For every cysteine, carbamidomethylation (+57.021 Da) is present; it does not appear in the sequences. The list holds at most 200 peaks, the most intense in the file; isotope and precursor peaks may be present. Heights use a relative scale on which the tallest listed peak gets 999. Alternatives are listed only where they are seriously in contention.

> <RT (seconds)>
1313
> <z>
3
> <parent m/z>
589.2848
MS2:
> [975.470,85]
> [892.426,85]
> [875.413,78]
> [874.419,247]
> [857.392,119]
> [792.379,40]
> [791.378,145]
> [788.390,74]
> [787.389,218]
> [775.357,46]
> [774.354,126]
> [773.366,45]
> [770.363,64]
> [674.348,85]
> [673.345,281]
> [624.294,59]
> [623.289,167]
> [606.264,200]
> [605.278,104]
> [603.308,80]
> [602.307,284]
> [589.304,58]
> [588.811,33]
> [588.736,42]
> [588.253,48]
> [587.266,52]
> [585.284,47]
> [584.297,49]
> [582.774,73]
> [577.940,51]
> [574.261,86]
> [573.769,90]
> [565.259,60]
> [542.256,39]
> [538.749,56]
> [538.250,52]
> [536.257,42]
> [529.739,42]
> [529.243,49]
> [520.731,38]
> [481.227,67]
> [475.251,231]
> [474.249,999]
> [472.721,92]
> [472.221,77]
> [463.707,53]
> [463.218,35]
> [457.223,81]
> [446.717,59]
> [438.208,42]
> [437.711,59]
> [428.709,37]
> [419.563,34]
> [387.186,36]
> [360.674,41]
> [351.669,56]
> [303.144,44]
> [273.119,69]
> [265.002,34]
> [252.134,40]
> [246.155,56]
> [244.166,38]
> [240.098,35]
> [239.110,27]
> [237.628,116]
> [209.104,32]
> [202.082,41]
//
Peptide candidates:
1. QQAHASPATSNAQPMAR (0.99)
Theoretical neutral mass: 1764.8326 Da | Error: +0.0 ppm | Explained intensity: 83% | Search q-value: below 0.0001 | Protein match: General negative regulator of transcription subunit 4 (CTHT_0043390, G0S8U0) | Position in protein: 267-283 | Taxon: Chaetomium thermophilum
Ions assigned:
m/z 246.155: y2
m/z 474.249: y4
m/z 237.628: y4²⁺
m/z 602.307: y5
m/z 673.345: y6
m/z 787.389: y7
m/z 874.419: y8
m/z 437.711: y8²⁺
m/z 975.470: y9
m/z 536.257: b5
m/z 623.289: b6
m/z 360.674: b7²⁺
m/z 791.378: b8
m/z 892.426: b9
m/z 446.717: b9²⁺
m/z 582.774: b12²⁺
m/z 457.223: y4-NH3
m/z 585.284: y5-NH3
m/z 770.363: y7-NH3
m/z 857.392: y8-NH3
m/z 428.709: y8-H2O²⁺
m/z 240.098: b2-NH3
m/z 605.278: b6-H2O
m/z 606.264: b6-NH3
m/z 303.144: b6-H2O²⁺
m/z 351.669: b7-H2O²⁺
m/z 773.366: b8-H2O
m/z 774.354: b8-NH3
m/z 387.186: b8-H2O²⁺
m/z 481.227: b10-H2O²⁺
m/z 538.250: b11-H2O²⁺
m/z 573.769: b12-H2O²⁺
m/z 574.261: b12-NH3²⁺
m/z 202.082: int. SN
m/z 209.104: int. AH
m/z 273.119: int. SNA
m/z 542.256: int. PATSNA
m/z 475.251: y4+i
m/z 538.749: b11-H2O²⁺+i
m/z 603.308: y5+i
m/z 624.294: b6+i
m/z 674.348: y6+i
m/z 775.357: b8-NH3+i
m/z 788.390: y7+i
m/z 792.379: b8+i

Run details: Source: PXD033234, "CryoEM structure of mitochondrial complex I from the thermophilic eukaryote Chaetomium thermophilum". The sample was sourced from Thermochaetoides thermophila. Sample details: material: purified mitochondrial complex I. The protease here was trypsin. The instrument was Orbitrap Fusion Lumos, and the fragmentation method was HCD.